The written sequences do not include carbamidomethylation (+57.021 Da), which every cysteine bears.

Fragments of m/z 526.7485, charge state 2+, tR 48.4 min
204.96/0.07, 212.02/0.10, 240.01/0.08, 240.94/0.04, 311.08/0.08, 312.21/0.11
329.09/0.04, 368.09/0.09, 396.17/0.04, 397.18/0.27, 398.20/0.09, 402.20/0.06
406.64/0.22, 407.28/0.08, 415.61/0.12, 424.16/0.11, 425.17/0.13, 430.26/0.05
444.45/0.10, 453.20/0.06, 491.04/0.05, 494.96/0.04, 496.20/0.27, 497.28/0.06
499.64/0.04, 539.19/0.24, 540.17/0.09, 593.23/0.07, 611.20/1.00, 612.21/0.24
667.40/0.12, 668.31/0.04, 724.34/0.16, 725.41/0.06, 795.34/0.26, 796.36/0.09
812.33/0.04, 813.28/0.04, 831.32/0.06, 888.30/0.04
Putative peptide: QEAIDKYGE (very high, 99%)
Modified residues: none; Molecular formula: C45H69N11O18; Monoisotopic mass: 1051.4822 Da; Precursor mass error: +0.2 ppm; Explained intensity: 66%; Source protein: Glutathione reductase (pgr1, P78965); Location: 369-377
Ion assignments: 611.20 -> y(5)+ | 496.20 -> y(4)+ | 795.34 -> y(7)+ | 539.19 -> b(5)-H2O+ | 612.21 -> y(5)+ isotope | 724.34 -> y(6)+ | 425.17 -> b(4)-NH3+ | 424.16 -> b(4)-H2O+ | 312.21 -> b(3)-NH3+ | 796.36 -> y(7)+ isotope | 368.09 -> y(3)+ | 240.01 -> b(2)-H2O+ | 311.08 -> b(3)-H2O+ | 593.23 -> y(5)-H2O+ | 204.96 -> y(2)+ | 725.41 -> y(6)+ isotope | 831.32 -> b(7)-NH3+ | 497.28 -> y(4)+ isotope | 888.30 -> b(8)-NH3+ | 329.09 -> b(3)+

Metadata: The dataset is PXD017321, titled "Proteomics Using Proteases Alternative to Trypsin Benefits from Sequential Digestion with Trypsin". Taxon: Schizosaccharomyces pombe OY26. Experimental condition: strain: oy26; material: whole cell lysate; extract: in-gel digest with GluC. Digested with Glu-C. Spectra were acquired by CID fragmentation; the instrument was LTQ Orbitrap Elite. Fragment masses are of low resolution, good to about 0.5 m/z.